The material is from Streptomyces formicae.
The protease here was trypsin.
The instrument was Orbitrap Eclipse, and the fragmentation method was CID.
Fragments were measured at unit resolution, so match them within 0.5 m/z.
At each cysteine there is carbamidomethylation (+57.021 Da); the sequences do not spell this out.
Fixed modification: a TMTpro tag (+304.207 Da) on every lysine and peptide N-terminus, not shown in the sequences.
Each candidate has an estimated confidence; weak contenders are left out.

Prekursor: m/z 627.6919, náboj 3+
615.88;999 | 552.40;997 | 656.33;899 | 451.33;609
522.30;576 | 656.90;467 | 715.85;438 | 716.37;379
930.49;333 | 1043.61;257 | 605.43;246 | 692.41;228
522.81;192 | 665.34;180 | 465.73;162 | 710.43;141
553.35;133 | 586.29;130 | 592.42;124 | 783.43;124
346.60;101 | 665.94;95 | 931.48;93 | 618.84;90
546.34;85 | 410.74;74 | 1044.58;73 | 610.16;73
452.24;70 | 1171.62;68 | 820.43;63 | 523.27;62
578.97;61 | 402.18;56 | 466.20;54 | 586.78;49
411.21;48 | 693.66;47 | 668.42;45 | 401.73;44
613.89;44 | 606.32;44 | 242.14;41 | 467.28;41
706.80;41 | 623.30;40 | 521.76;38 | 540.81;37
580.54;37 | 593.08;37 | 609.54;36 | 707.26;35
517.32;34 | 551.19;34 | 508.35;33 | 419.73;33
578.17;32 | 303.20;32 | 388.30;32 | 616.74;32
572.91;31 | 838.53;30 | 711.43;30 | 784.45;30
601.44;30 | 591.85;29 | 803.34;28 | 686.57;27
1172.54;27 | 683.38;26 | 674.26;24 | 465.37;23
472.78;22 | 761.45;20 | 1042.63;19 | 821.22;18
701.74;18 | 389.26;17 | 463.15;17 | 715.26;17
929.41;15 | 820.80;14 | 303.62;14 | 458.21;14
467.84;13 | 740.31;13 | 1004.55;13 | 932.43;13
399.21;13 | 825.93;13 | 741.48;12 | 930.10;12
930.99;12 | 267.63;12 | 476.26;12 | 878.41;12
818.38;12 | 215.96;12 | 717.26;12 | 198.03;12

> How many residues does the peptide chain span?
11 amino acid residues.

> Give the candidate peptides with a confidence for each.
SLYDFLQSATK
How sure: 99%

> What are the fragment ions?
419.73 (y5 2+), 451.33 (y1), 452.24 (y1 iso1), 465.73 (b5 2+), 522.30 (b6 2+), 552.40 (y2), 553.35 (y2 iso1), 586.29 (b7 2+), 605.43 (y3-H2O), 606.32 (y3-H2O iso1), 656.33 (b9-H2O 2+), 665.34 (b9 2+), 668.42 (b3), 692.41 (y4-H2O), 710.43 (y4), 711.43 (y4 iso1), 715.85 (b10 2+), 783.43 (b4), 784.45 (b4 iso1), 838.53 (y5), 930.49 (b5), 1043.61 (b6), 1044.58 (b6 iso1), 1171.62 (b7), 1172.54 (b7 iso1)

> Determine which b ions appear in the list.
b3, b4, b5, b6, b7, b9 and b10.

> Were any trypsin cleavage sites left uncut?
The peptide contains none.

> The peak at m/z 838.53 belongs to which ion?
m/z: 838.53 | Ion: y5 | Description: the last 5 residues (QSATK), charge 1+

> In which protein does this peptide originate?
Cell envelope-associated transcriptional attenuator LytR-CpsA-Psr (KY5_7627, A0A291QMJ4), residues 293 to 303.